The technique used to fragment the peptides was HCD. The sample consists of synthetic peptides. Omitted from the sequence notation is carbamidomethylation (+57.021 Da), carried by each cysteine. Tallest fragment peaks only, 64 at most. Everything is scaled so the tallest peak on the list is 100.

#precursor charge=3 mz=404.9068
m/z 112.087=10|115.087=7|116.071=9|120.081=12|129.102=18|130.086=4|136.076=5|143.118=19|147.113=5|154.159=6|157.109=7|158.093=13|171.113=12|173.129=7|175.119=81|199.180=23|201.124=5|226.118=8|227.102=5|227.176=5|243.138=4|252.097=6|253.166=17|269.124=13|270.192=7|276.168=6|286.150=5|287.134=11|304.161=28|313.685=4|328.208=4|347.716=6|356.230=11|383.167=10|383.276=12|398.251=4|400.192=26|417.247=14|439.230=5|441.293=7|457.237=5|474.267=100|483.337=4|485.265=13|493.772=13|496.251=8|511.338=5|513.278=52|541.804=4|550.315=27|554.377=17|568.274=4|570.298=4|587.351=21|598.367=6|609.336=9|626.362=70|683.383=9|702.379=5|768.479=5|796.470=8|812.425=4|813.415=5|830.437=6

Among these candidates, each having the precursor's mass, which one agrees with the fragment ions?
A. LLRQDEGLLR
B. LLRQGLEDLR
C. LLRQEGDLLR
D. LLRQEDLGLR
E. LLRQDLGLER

LLRQDLGLER, labeled E.

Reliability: confident
Fragment assignments: 112.09 imm(R-NH3) | 143.12 internal LG-CO | 157.11 y(1)-H2O | 158.09 y(1)-NH3 | 171.11 internal LG | 175.12 y(1) | 199.18 a(2) | 227.18 b(2) | 270.19 internal LR | 286.15 y(2)-H2O | 287.13 y(2)-NH3 | 304.16 y(2) | 313.69 b(5) 2+ | 383.28 b(3) | 398.25 internal LRQ | 400.19 internal RQD | 417.25 y(3) | 457.24 y(4)-NH3 | 474.27 y(4) | 483.34 a(4) | 485.27 y(8)-NH3 2+ | 493.77 y(8) 2+ | 511.34 b(4) | 513.28 internal LRQD | 541.80 y(9)-NH3 2+ | 550.32 y(9) 2+ | 587.35 y(5) | 598.37 a(5) | 609.34 b(5)-NH3 | 626.36 b(5) | 702.38 y(6) | 796.47 b(7) | 812.43 y(7)-H2O | 813.42 y(7)-NH3 | 830.44 y(7)